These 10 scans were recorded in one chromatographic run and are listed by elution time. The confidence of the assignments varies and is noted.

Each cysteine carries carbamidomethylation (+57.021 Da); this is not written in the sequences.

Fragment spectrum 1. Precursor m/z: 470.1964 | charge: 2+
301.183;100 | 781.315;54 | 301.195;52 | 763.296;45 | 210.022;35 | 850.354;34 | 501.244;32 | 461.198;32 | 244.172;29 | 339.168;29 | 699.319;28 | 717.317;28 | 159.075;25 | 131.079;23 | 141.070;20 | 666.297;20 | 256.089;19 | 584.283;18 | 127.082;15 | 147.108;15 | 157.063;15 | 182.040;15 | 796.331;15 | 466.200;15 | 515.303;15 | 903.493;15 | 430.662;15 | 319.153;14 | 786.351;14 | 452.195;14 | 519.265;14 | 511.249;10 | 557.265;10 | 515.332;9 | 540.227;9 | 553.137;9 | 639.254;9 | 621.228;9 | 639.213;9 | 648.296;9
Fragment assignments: {"301.183": "y3", "781.315": "y6", "763.296": "y6-H2O", "850.354": "y7-H2O", "501.244": "y4-H2O", "461.198": "prec-H2O^2+", "717.317": "y6-CH4SO", "159.075": "b2", "666.297": "y5", "256.089": "b3-H2O", "519.265": "y4", "639.213": "b5"}
Top hit: ASDM[Oxidation]W[Dioxidation]GPK
Probability correct: 0.90
Calculated monoisotopic mass: 938.3804 Da | Bond coverage: 4 of 7 | Order not fixed by the main ion series: A1-S2, G6-K8

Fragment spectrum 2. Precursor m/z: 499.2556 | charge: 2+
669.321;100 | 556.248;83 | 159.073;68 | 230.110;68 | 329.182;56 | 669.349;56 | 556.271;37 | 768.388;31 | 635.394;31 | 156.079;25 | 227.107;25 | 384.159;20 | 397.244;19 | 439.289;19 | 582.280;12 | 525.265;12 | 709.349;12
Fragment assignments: {"669.321": "y7", "556.248": "y6", "159.073": "b2", "230.110": "b3", "329.182": "b4", "768.388": "y8", "156.079": "y1"}
Top hit: TGAVIGSNAAH
Probability correct: 0.85
Lower-ranked matches: something else (0.15)
Calculated monoisotopic mass: 996.4989 Da | Bond coverage: 5 of 10 | Peptide ends: one end was not made by the enzyme | Order not fixed by the main ion series: T1-G2, G6-A10

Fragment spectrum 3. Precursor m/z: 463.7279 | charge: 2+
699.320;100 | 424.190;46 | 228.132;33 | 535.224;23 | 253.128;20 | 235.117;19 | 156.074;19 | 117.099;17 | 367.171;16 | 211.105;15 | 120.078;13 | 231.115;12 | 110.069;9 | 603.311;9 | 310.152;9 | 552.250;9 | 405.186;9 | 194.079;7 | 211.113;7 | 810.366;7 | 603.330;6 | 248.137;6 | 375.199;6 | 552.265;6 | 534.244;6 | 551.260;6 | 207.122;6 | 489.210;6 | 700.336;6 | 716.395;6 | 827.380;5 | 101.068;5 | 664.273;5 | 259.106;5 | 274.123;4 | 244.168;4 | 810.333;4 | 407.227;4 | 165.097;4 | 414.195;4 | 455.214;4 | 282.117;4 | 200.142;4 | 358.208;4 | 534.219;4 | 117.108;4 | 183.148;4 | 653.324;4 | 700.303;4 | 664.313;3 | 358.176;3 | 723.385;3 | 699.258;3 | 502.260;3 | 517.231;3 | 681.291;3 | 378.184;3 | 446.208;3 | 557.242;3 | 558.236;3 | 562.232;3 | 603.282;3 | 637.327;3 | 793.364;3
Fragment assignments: {"699.320": "y7", "424.190": "y5", "228.132": "b2", "535.224": "y6-NH3", "253.128": "y2", "235.117": "y2-H2O", "367.171": "y4", "211.105": "b2-NH3", "120.078": "imm(F)", "110.069": "imm(H)", "310.152": "y3", "552.250": "y6", "810.366": "y8-NH3", "375.199": "b3", "827.380": "y8", "414.195": "y8^2+", "455.214": "prec-NH3^2+", "200.142": "a2", "358.176": "b3-NH3"}
Top hit: VQFQGGGPH
Probability correct: 0.99
Calculated monoisotopic mass: 925.4406 Da | Bond coverage: 7 of 8 | Peptide ends: one end was not made by the enzyme | Order not fixed by the main ion series: P8-H9

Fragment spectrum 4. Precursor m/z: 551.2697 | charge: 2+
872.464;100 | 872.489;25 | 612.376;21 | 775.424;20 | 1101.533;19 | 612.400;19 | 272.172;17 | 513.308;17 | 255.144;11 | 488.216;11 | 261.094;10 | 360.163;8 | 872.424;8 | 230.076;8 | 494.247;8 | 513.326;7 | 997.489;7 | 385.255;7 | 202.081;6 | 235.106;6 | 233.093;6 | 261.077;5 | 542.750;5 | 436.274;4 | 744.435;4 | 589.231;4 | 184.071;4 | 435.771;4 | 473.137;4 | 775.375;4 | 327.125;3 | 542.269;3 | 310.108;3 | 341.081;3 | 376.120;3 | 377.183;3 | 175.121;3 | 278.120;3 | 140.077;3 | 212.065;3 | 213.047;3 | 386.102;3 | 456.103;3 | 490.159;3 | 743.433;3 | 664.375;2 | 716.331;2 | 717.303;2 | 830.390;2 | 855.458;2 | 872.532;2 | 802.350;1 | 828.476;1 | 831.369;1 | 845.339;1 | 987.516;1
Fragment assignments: {"872.464": "y7", "612.376": "y5", "775.424": "y6", "1101.533": "prec", "272.172": "y2", "513.308": "y4", "255.144": "y2-NH3", "488.216": "internal PM[Dioxidation]VQ", "230.076": "b2", "494.247": "y8^2+", "385.255": "y3", "202.081": "a2", "542.750": "prec-NH3^2+", "589.231": "b5", "473.137": "b4-NH3", "327.125": "b3", "542.269": "prec-H2O^2+", "310.108": "b3-NH3", "175.121": "y1", "212.065": "b2-H2O", "213.047": "b2-NH3", "490.159": "b4"}
Top hit: NDPM[Dioxidation]VQIPR
Probability correct: 0.90
Calculated monoisotopic mass: 1100.5284 Da | Bond coverage: 8 of 8 | Order not fixed by the main ion series: none

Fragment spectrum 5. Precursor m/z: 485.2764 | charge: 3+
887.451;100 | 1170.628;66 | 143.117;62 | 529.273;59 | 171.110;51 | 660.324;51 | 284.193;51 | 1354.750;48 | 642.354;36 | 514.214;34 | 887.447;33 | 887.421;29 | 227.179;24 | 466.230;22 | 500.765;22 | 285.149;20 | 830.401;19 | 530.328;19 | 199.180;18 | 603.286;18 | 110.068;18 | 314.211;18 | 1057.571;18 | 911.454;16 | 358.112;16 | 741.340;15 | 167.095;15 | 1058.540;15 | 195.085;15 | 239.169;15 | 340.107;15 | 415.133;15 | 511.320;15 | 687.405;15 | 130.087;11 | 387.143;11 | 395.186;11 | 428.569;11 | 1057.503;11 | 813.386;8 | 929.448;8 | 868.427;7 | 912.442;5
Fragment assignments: {"1170.628": "y12", "143.117": "a2", "529.273": "y11^2+", "171.110": "b2", "660.324": "y6", "284.193": "b3", "1354.750": "y14", "642.354": "y13^2+", "887.447": "y9", "466.230": "y4", "500.765": "y10^2+", "830.401": "y8", "603.286": "y5", "110.068": "imm(H)", "195.085": "internal GH", "130.087": "y1-NH3", "813.386": "y8-NH3"}
Top hit: VAIIGLGGLGHM[Dioxidation]GVK
Probability correct: 0.85
Lower-ranked matches: something else (0.15)
Calculated monoisotopic mass: 1452.8123 Da | Bond coverage: 10 of 14 | Order not fixed by the main ion series: G8-L9, M12-K15

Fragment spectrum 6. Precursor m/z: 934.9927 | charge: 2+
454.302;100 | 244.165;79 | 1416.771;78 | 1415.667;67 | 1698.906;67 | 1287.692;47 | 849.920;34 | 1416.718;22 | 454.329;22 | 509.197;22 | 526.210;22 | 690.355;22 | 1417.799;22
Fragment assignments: {"454.302": "y4", "244.165": "y2", "1415.667": "b14", "1287.692": "y12", "1416.718": "y13"}
Top hit: IGPGQEGLDQYGSIPLPK
Probability correct: 0.60
Lower-ranked matches: something else (0.40)

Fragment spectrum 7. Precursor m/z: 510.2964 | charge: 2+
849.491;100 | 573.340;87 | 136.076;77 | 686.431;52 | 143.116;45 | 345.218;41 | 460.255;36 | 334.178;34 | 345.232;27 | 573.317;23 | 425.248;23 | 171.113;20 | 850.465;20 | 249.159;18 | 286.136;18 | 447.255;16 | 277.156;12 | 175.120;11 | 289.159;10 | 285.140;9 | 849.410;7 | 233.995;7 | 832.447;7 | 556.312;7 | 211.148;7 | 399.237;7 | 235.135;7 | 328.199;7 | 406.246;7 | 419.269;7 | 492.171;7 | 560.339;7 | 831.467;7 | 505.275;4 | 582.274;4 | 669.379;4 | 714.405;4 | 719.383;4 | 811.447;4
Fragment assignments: {"849.491": "y7", "573.340": "y5", "136.076": "imm(Y)", "686.431": "y6", "143.116": "a2", "345.218": "y3", "460.255": "y4", "334.178": "b3", "425.248": "y7^2+", "171.113": "b2", "249.159": "internal YL-CO", "447.255": "b4", "277.156": "internal YL", "175.120": "y1", "832.447": "y7-NH3", "556.312": "y5-NH3", "328.199": "y3-NH3", "419.269": "a4", "560.339": "b5", "831.467": "y7-H2O"}
Top hit: AVYLLDGLR
Probability correct: 0.99
Calculated monoisotopic mass: 1018.5811 Da | Bond coverage: 6 of 8 | Peptide ends: one end was not made by the enzyme | Order not fixed by the main ion series: A1-V2, G7-L8

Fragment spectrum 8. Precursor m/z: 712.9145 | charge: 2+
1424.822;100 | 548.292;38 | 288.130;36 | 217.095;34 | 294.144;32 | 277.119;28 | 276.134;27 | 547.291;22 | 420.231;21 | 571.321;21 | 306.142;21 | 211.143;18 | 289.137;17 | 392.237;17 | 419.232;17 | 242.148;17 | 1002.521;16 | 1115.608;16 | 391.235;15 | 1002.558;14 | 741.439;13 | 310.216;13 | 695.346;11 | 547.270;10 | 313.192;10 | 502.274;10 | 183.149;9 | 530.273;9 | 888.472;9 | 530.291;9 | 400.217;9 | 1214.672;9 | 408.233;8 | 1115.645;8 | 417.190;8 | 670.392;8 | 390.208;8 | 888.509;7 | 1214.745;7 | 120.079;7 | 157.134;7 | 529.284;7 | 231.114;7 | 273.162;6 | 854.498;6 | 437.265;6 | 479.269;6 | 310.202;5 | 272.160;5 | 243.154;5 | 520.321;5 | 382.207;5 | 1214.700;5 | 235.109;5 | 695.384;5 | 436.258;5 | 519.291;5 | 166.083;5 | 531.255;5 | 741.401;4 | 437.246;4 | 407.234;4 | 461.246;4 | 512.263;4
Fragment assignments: {"1424.822": "prec", "571.321": "y5", "211.143": "b2", "1002.521": "y9", "1115.608": "y10", "741.439": "y7", "310.216": "b3", "183.149": "a2", "670.392": "y6", "888.509": "y8", "120.079": "imm(F)", "854.498": "b8", "520.321": "b5-NH3", "1214.700": "y11"}
Top hit: PIVINFAVPIADR
Probability correct: 0.99
Calculated monoisotopic mass: 1423.8187 Da | Bond coverage: 7 of 12 | Order not fixed by the main ion series: P1-I2, P9-R13

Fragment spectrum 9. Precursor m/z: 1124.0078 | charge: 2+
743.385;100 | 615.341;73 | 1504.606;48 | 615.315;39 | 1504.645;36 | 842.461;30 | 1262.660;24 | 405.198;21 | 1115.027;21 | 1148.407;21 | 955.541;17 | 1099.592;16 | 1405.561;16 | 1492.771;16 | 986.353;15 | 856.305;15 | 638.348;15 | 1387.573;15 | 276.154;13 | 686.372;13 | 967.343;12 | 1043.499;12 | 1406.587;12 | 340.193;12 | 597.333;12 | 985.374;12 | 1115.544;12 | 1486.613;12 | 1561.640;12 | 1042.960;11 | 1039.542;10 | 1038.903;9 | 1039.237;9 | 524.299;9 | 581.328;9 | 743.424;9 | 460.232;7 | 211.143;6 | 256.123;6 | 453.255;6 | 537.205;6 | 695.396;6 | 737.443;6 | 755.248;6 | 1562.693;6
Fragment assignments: {"743.385": "y8", "615.341": "y6", "1504.606": "b13", "842.461": "y9", "1262.660": "y13", "405.198": "y4", "1148.407": "b9", "955.541": "y10", "1099.592": "y12", "1405.561": "b12", "1492.771": "y15", "856.305": "b7", "276.154": "y3", "686.372": "y7", "967.343": "b8-H2O", "597.333": "y6-H2O", "1486.613": "b13-H2O", "1561.640": "b14", "211.143": "internal PI"}
Top hit: NYDGSW[Dioxidation]TEYGSLVGAPIELGS
Probability correct: 0.80
Lower-ranked matches: something else (0.20)

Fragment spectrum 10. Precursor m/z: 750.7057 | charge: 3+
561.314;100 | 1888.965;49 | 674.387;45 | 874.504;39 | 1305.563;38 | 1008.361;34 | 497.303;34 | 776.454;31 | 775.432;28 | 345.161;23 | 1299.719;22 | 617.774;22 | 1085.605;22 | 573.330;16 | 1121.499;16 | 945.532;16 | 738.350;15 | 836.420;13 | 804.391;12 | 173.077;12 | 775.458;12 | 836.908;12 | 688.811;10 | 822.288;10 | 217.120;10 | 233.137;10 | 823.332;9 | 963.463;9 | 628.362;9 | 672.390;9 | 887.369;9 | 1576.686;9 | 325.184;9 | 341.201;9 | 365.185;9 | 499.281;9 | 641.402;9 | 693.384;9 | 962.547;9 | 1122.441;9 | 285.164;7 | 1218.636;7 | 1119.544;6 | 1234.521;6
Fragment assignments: {"561.314": "y5", "674.387": "y6", "874.504": "y8", "1305.563": "b12", "1008.361": "b9", "497.303": "y5-CH4SO", "775.432": "y7", "945.532": "y9", "822.288": "b7", "1576.686": "b15", "365.185": "y3", "1234.521": "b11"}
Top hit: MSDPDM[Dioxidation]IEGIIAAVTIPVM[Oxidation]AK
Probability correct: 0.20
Lower-ranked matches: M[Dioxidation]SDPDMIEGIIAAVTIPVM[Oxidation]AK (0.15); something else (0.65)

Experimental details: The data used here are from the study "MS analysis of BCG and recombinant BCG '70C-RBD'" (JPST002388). The study checks expression of a recombinant fusion protein (MPB70 C-terminal region with the SARS-CoV-2 spike receptor-binding domain) in Mycobacterium bovis BCG. Culture filtrate and cell lysate of parental BCG and recombinant BCG 70C-RBD were separated by SDS-PAGE, and bands near 40 and 60 kDa were analysed by LC-MS/MS. Sauton medium cultures; culture filtrate and cell lysate separated by SDS-PAGE; 40 and 60 kDa bands excised, reduced, alkylated, in-gel trypsin digestion; nanoLC on TripleTOF 5600+ in data-dependent mode. Sample conditions: organism: Mycobacterium bovis BCG; medium: Sauton medium; extract: SDS-PAGE gel band, in-gel trypsin digest. Enzyme: trypsin. Source instrument: TripleTOF 5600.